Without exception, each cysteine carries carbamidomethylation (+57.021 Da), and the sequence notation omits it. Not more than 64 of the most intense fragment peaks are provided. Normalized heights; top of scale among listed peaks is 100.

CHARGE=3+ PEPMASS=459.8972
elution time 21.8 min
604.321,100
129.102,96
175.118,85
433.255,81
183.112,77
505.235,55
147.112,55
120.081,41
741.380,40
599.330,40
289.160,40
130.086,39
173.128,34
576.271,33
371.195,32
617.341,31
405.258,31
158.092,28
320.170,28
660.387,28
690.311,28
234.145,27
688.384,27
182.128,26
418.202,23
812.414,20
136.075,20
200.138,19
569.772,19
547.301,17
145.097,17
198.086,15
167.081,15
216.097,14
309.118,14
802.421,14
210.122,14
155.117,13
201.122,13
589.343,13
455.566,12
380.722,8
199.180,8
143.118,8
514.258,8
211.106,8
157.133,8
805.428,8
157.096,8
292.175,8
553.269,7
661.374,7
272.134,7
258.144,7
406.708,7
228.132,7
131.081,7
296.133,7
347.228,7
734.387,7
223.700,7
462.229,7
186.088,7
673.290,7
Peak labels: immonium Y = 136.075, y(1)-NH3 = 158.092, y(1) = 175.118, y(2)-NH3 = 272.134, y(2) = 289.160, a(2) = 292.175, b(2) = 320.170, a(3) = 405.258, y(3) = 418.202, b(3) = 433.255, y(4) = 505.235, y(5) = 576.271, a(5) = 589.343, b(5)-H2O = 599.330, b(5) = 617.341, y(6)-NH3 = 673.290, b(6) = 688.384, y(6) = 690.311, b(7) = 802.421
Best hit: RYLPSANASENR 99%
Modified residues: none | Formula: C57H92N20O20 | Mass error: -7.2 ppm | Explained intensity: 39% | Bonds covered: 9 of 11 | From protein: Rho-associated protein kinase 1 (Rock1, P70335) | Residues: 404-415 | Organism: Mus musculus | Order not fixed by the main ion series: R1-Y2, P4-S5

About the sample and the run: The sample was obtained from Mus musculus. Experimental condition: material: male germ cells; fraction: fraction 3. Proteolysis: trypsin. These are HCD spectra acquired on Q Exactive HF.